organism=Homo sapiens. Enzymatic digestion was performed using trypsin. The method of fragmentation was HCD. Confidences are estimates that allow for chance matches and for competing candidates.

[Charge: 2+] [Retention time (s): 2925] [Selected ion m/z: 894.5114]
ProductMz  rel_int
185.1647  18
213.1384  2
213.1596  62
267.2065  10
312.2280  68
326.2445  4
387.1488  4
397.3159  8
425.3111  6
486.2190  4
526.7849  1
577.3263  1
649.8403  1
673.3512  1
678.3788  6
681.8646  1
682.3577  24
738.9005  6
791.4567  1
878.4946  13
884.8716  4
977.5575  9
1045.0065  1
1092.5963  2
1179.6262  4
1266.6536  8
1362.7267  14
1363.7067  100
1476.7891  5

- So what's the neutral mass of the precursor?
  1787.008 Da; that is (m/z − 1.00728) times 2.

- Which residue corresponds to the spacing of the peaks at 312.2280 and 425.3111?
  Gap: 113.0831 | Match: leucine or isoleucine (L/I) | Residue mass: 113.0841

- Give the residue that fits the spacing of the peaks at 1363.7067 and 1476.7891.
  Spacing 113.0824 -> leucine or isoleucine (L/I), residue mass 113.0841.

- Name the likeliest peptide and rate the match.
  VLVIPSSN[+0.9840]VSITTSTIR
Confidence in the match: 99%

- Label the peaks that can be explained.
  {"a2": 185.1647, "b2": 213.1596, "b3": 312.2280, "internal LVI": 326.2445, "internal PSSN[+0.9840]": 387.1488, "a4": 397.3159, "b4": 425.3111, "internal PSSN[+0.9840]V": 486.2190, "y5": 577.3263, "y13-H2O^2": 673.3512, "y6": 678.3788, "y13^2": 682.3577, "y14^2": 738.9005, "y7": 791.4567, "y8": 878.4946, "y9": 977.5575, "y10": 1092.5963, "y11": 1179.6262, "y12": 1266.6536, "y13": 1363.7067, "y14": 1476.7891}

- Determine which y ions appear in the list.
  y5, y6, y7, y8, y9, y10, y11, y12, y13 and y14.

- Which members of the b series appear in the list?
  b2, b3 and b4.

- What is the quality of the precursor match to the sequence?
  The deviation from the calculated m/z of 894.5093 is +2.4 ppm.